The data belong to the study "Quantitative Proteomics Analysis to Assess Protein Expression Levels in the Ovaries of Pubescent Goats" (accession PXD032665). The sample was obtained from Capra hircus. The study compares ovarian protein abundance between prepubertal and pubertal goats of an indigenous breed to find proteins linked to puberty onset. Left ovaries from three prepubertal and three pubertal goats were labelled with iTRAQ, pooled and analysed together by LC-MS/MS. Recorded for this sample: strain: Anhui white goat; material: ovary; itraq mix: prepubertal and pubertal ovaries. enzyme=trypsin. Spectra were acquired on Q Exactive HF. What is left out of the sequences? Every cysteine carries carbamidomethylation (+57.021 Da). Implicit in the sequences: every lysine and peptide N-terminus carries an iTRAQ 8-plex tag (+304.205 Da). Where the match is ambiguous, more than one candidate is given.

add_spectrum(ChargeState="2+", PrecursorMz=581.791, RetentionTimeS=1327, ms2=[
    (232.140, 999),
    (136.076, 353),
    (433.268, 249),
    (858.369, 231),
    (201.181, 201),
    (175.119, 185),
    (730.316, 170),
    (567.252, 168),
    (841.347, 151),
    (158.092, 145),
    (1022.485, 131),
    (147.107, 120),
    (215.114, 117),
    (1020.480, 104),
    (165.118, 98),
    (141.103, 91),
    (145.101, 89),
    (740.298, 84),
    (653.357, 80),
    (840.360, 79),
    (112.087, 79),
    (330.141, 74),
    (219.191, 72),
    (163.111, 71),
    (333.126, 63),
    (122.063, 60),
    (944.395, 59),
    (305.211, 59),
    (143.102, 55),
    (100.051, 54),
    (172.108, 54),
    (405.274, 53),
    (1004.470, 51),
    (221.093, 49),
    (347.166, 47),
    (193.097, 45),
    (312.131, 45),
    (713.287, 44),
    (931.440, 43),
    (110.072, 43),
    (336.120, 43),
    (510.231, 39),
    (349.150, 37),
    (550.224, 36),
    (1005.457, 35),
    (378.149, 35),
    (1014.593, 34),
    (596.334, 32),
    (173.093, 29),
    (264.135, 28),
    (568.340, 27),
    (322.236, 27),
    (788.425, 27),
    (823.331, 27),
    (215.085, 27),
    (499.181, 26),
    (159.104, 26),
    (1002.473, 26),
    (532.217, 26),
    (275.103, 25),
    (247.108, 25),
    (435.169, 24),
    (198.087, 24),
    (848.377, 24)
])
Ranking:
- QYGYDGR	0.99
Backbone bonds with an ion: 6 of 6
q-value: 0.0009
Order taken from the database: none
Annotated peaks: 175.119 -> y1, 232.140 -> y2, 347.166 -> y3, 510.231 -> y4, 567.252 -> y5, 730.316 -> y6, 433.268 -> b1, 596.334 -> b2, 653.357 -> b3, 931.440 -> b5, 158.092 -> y1-NH3, 215.114 -> y2-NH3, 330.141 -> y3-NH3, 247.108 -> y4-NH3++, 550.224 -> y5-NH3, 713.287 -> y6-NH3, 405.274 -> a1, 568.340 -> a2, 193.097 -> YG-CO internal, 221.093 -> YG internal, 336.120 -> GYD internal, 499.181 -> YGYD internal, 112.087 -> immonium R-NH3, 136.076 -> immonium Y, 305.211 -> whole tag